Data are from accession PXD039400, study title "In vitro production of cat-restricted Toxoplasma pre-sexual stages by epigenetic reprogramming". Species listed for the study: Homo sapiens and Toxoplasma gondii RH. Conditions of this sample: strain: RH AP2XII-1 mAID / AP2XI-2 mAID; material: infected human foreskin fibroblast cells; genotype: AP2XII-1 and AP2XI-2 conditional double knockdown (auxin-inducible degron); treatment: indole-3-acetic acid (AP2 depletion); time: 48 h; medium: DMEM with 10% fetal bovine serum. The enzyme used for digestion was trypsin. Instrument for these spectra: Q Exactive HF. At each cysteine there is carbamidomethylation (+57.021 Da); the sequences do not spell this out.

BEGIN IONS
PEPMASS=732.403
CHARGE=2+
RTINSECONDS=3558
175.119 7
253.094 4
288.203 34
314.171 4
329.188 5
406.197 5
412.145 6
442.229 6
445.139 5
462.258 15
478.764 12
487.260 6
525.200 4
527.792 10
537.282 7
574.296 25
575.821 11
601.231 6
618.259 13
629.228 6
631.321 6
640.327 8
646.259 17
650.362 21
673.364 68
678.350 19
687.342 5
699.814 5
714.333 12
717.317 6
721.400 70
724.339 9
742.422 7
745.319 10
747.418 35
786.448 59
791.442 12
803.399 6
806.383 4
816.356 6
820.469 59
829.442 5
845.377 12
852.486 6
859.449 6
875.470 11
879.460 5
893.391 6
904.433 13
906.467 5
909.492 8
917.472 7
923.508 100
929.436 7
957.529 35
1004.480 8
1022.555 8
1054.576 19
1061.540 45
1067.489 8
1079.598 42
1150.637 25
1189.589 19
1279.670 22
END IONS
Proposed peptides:
* ALEAGVHIVSGTPGR (prob. 0.99)
Elemental formula: C63H106N20O20
Theoretical neutral mass: 1462.7892 Da
Share of listed intensity explained: 38%
Cleavages seen: 10 of 14
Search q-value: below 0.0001
Protein: RNA helicase (BN1205_077710, B9PLI2)
Species: Toxoplasma gondii
Observed mass: 1462.791 Da
Peak annotations:
- y9, 923.51
- y7, 673.36
- y8, 786.45
- y11, 1079.60
- y12, 1150.64
- y6, 574.30
- y13, 1279.67
- y9++, 462.26
- b8, 791.44
- y12++, 575.82
- y1, 175.12
- y5, 487.26
- b5, 442.23
- b3, 314.17